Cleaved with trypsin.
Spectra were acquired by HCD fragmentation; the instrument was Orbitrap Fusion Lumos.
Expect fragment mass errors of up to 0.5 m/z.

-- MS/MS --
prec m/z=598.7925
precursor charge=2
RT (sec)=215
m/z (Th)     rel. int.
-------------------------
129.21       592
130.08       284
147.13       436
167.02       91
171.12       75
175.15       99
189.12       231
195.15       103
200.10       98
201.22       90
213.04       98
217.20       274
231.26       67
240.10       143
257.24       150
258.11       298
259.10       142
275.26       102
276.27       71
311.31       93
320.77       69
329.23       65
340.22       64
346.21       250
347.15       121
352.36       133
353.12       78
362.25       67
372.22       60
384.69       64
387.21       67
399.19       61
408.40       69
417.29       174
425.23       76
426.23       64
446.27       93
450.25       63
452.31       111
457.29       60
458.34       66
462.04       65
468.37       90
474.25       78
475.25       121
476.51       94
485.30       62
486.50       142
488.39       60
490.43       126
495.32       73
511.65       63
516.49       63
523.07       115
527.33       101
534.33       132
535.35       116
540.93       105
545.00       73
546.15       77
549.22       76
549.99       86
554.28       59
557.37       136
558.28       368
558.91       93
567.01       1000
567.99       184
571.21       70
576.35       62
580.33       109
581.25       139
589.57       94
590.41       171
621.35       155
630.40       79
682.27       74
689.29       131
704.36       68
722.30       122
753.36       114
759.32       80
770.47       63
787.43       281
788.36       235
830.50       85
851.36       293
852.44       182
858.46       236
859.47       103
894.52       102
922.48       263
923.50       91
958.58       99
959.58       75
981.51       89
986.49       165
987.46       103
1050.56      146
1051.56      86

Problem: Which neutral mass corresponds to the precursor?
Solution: Subtract 1.00728 from the m/z and multiply the result by 2: 1195.570 Da.

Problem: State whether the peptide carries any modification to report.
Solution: The answer is yes: oxidation on M3.

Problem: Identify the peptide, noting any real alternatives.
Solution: RSM[Oxidation]VMTEAQK (85%) / RSMVM[Oxidation]TEAQK (15%)

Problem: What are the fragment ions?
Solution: {"y1": 147.13, "y2": 275.26, "y3": 346.21, "y4": 475.25, "y5": 576.35, "b5": 621.35, "b6": 722.30, "b7": 851.36, "b8": 922.48, "b9": 1050.56, "y2-H2O": 257.24, "y3-NH3": 329.23, "y4-H2O": 457.29, "y4-NH3": 458.34, "y5-H2O": 558.28, "b6-H2O": 704.36, "a1 or y1-H2O": 129.21, "b7 iso1": 852.44, "b8 iso1": 923.50, "b9 iso1": 1051.56}

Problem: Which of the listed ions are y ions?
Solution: y1, y2, y3, y4 and y5.

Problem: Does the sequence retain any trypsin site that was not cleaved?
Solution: Cleavage was missed after R1, for a total of 1.

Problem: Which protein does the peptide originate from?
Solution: ATP-dependent zinc metalloprotease FtsH (ftsH, Q8X9L0), residues 399 to 408.